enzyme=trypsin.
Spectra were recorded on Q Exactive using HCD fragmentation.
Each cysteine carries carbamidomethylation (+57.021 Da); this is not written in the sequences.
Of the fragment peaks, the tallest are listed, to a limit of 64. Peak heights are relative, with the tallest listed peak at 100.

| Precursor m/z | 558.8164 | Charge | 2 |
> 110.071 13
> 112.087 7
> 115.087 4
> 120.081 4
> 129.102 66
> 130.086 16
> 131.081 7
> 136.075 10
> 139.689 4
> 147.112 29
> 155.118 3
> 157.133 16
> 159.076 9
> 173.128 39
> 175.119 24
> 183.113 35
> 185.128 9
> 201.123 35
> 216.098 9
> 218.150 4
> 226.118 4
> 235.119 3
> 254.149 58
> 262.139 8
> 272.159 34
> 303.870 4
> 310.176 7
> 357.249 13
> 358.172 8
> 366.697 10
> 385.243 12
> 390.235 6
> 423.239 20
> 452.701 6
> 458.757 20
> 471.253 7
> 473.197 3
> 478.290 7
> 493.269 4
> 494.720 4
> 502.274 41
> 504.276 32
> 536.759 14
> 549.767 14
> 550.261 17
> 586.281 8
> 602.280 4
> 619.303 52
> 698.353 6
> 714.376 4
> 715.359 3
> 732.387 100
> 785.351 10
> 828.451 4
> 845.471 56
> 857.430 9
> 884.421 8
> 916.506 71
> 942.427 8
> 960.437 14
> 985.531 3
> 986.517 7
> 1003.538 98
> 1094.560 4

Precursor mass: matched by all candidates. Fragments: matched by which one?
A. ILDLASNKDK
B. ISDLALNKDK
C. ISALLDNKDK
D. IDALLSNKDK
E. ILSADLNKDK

Answer: C
b and y ions matched: 6 for A, 9 for B, 16 for C, 6 for D and 9 for E.

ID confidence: 99%
Labelled peaks: 147.11 [y1], 262.14 [y2], 390.24 [y3], 504.28 [y4], 619.30 [y5], 732.39 [y6], 366.70 [y6++], 845.47 [y7], 423.24 [y7++], 916.51 [y8], 458.76 [y8++], 1003.54 [y9], 502.27 [y9++], 201.12 [b2], 272.16 [b3], 385.24 [b4], 129.10 [y1-H2O], 130.09 [y1-NH3], 602.28 [y5-NH3], 714.38 [y6-H2O], 715.36 [y6-NH3], 828.45 [y7-NH3], 985.53 [y9-H2O], 986.52 [y9-NH3], 493.27 [y9-H2O++], 183.11 [b2-H2O], 254.15 [b3-H2O], 173.13 [a2], 357.25 [a4], 131.08 [int SA-CO], 157.13 [int AL-CO], 159.08 [int SA], 185.13 [int AL], 358.17 [int DNK], 471.25 [int LDNK], 473.20 [int DNKD]